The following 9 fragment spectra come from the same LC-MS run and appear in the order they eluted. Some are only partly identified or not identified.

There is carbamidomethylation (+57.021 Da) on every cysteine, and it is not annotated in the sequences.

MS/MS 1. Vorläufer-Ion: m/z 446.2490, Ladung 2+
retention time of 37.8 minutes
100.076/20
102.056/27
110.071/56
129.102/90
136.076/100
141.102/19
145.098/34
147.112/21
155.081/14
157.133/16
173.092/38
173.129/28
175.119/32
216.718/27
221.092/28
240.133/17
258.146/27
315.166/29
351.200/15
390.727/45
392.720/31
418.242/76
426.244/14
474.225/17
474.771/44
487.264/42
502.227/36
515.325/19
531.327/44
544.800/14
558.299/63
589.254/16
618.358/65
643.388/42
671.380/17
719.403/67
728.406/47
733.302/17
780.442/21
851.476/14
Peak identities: 418.24 -> y4 | 719.40 -> y7 | 618.36 -> y6 | 531.33 -> y5 | 173.09 -> b2 | 145.10 -> a2 | 175.12 -> y1 | 351.20 -> y7-H2O^2 | 155.08 -> b2-H2O
Match: ATTSISVGR
Probability correct: 0.99

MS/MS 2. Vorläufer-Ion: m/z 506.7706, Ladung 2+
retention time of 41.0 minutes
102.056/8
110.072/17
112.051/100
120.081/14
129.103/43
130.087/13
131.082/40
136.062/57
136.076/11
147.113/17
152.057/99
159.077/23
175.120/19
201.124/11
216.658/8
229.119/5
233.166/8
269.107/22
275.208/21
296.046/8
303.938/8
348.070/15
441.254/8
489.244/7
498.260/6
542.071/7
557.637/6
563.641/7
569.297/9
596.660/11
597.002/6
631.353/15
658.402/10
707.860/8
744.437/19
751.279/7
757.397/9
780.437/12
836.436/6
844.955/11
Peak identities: 269.11 -> b2 | 744.44 -> y6 | 175.12 -> y1 | 110.07 -> imm(H) | 631.35 -> y5 | 441.25 -> y7^2 | 498.26 -> precursor-NH3^2
Match: MHLSQIQR
Probability correct: 0.75

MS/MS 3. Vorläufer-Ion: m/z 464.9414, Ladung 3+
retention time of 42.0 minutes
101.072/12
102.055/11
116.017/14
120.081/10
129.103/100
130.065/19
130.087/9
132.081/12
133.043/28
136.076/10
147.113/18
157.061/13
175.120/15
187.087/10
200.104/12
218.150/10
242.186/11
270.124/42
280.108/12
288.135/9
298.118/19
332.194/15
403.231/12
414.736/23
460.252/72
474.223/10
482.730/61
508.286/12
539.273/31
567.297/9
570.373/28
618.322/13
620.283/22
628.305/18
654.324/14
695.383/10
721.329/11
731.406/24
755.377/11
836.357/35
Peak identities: 570.37 -> y5 | 175.12 -> y1 | 508.29 -> b9-H2O^2 | 101.07 -> imm(Q) | 695.38 -> b6
Match: DNVRPLQPLGKR
Probability correct: 0.90
Another precursor seems to contribute: EWLKDTCGANAK [z=3] - 147.11 -> y1 | 218.15 -> y2 | 332.19 -> y3 | 403.23 -> y4 | 460.25 -> y5 | 620.28 -> y6 | 721.33 -> y7 | 836.36 -> y8

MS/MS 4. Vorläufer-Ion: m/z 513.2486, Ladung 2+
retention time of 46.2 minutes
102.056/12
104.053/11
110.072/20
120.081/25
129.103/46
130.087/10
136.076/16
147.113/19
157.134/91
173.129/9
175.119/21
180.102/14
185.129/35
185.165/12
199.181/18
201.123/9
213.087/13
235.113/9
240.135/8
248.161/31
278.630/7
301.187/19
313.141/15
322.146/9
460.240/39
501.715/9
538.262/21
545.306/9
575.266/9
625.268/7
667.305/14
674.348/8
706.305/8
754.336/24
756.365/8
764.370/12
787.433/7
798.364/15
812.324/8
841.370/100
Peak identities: 841.37 -> y7 | 157.13 -> a2 | 185.13 -> b2 | 120.08 -> imm(F) | 754.34 -> y6 | 538.26 -> y4 | 175.12 -> y1 | 667.31 -> y5 | 102.06 -> imm(E) | 173.13 -> internal-LS-CO | 575.27 -> b6 | 201.12 -> internal-LS
Match: ALSSESFER
Probability correct: 0.99

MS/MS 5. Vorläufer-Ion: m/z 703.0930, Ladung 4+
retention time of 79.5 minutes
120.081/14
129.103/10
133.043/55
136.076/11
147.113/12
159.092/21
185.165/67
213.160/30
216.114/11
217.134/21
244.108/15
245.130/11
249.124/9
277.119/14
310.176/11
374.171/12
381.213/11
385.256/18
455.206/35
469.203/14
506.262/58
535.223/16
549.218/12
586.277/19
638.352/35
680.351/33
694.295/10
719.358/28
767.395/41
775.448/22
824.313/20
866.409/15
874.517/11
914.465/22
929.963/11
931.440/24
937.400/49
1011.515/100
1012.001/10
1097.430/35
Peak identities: 185.17 -> a2 | 213.16 -> b2 | 719.36 -> y7 | 931.44 -> y9 | 120.08 -> imm(F) | 147.11 -> y1 | 929.96 -> y17^2 | 136.08 -> imm(Y) | 129.10 -> y1-H2O
Match: VLTSEEEYSLLSDKHFPDPTASSEK
Probability correct: 0.90

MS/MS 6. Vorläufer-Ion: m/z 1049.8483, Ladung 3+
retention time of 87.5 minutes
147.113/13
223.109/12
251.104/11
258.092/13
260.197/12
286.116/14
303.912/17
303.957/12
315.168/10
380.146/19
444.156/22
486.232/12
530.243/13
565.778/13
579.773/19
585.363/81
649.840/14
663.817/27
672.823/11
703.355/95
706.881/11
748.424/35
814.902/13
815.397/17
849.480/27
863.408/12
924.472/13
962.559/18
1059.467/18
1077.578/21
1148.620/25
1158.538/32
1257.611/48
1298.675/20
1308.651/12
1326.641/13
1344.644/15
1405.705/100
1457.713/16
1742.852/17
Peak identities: 1405.71 -> y12 | 703.36 -> y12^2 | 585.36 -> y5 | 1257.61 -> b13 | 748.42 -> y6 | 1158.54 -> b12 | 663.82 -> b14-H2O^2 | 849.48 -> y7 | 1148.62 -> y10 | 444.16 -> internal-PCAD | 1077.58 -> y9 | 579.77 -> b12^2 | 962.56 -> y8 | 1059.47 -> b11 | 815.40 -> b9 | 1742.85 -> b18 | 1457.71 -> b15 | 1344.64 -> b14 | 286.12 -> internal-NGN | 1326.64 -> b14-H2O | 147.11 -> y1 | 814.90 -> b17^2 | 258.09 -> internal-PC | 530.24 -> b11^2 | 1308.65 -> y11 | 260.20 -> y2 | 863.41 -> b18-NH3^2 | 672.82 -> b14^2 | 315.17 -> b7^2
Match: ASGSGLREGDEVVSINGNPCADLTYPEVIK
Probability correct: 0.99

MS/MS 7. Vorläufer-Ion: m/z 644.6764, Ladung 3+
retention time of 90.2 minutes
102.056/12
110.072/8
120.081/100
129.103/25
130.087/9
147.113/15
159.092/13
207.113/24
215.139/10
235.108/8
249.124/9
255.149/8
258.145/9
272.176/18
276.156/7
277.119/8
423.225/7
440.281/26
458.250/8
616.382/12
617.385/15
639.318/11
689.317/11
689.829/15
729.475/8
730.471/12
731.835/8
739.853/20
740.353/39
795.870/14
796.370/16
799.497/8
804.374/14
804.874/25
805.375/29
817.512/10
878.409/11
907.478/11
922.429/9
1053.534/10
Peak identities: 272.18 -> a2 | 159.09 -> imm(W) | 102.06 -> imm(E) | 907.48 -> y7 | 458.25 -> y3
Match: WLQINGEAIYASKPWR
Probability correct: 0.60

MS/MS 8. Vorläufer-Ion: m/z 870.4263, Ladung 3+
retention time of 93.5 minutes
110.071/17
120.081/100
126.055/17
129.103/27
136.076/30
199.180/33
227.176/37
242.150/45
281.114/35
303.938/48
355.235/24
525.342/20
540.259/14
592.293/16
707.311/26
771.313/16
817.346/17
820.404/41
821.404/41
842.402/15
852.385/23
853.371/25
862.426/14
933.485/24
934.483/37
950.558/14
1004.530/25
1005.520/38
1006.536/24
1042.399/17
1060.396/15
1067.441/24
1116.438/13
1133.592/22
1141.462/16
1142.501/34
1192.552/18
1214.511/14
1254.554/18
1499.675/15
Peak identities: 120.08 -> imm(F) | 227.18 -> b2 | 199.18 -> a2 | 136.08 -> imm(Y) | 1067.44 -> y8 | 817.35 -> y6 | 110.07 -> imm(H) | 1214.51 -> y9
Match: LLVSADDFGKVHLFSYPCCQPR
Probability correct: 0.60

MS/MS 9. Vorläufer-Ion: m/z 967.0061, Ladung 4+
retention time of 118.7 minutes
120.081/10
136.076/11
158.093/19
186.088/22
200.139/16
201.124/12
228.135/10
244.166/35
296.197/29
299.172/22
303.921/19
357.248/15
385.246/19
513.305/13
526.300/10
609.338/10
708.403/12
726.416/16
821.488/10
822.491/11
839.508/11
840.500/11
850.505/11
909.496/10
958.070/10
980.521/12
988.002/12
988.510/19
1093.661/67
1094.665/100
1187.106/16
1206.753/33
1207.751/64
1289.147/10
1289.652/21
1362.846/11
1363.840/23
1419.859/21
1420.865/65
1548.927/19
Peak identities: 299.17 -> b3 | 186.09 -> b2 | 1289.65 -> y23^2 M+1 | 988.51 -> y17^2 M+1 | 158.09 -> a2 | 1187.11 -> y21^2 | 980.52 -> y9 | 988.00 -> y17^2 | 136.08 -> imm(Y) | 1289.15 -> y23^2 | 120.08 -> imm(F) | 909.50 -> y8
Match: NAIGGKFPLYNLGFGNNLNYNFLETLALENHGLAR
Probability correct: 0.60

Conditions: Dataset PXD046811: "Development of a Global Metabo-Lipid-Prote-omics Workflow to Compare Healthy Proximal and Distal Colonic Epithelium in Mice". The biological material was derived from Mus musculus. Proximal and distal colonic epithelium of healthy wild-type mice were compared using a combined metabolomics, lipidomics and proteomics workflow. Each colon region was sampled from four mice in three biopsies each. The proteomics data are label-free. Recorded for this sample: genotype: wild type; health: healthy. Protease for the digest: trypsin. Instrument: Q Exactive HF-X, HCD.